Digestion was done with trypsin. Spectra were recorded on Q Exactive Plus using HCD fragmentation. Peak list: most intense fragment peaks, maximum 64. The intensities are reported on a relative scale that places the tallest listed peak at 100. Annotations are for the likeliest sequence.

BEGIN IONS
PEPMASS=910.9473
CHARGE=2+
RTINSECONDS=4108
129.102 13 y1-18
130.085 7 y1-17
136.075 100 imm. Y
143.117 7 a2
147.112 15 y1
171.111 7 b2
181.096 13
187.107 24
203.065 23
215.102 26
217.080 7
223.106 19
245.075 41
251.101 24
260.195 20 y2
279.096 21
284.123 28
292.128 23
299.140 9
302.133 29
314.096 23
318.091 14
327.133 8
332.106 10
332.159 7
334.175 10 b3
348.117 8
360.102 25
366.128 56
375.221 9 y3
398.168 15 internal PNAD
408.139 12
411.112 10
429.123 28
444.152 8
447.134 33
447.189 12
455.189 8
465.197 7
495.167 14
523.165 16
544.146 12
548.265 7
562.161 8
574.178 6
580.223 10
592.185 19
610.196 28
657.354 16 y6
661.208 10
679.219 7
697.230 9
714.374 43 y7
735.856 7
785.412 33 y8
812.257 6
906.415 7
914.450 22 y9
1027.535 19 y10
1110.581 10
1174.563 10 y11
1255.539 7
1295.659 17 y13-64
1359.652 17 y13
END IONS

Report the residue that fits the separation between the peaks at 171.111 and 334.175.
The separation is 163.064, consistent with tyrosine (Y) at residue mass 163.063.

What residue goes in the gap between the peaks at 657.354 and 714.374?
It works out to 57.020, which fits glycine (G) (residue mass 57.021).

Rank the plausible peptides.
GLYQGQM[+15.9949]LEAGPNADIK (0.99)

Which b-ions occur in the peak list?
b2 and b3.

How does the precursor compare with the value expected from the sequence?
Calculation gives m/z 910.9460, hence an error of +1.4 ppm.

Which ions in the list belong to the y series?
y1, y2, y3, y6, y7, y8, y9, y10, y11 and y13.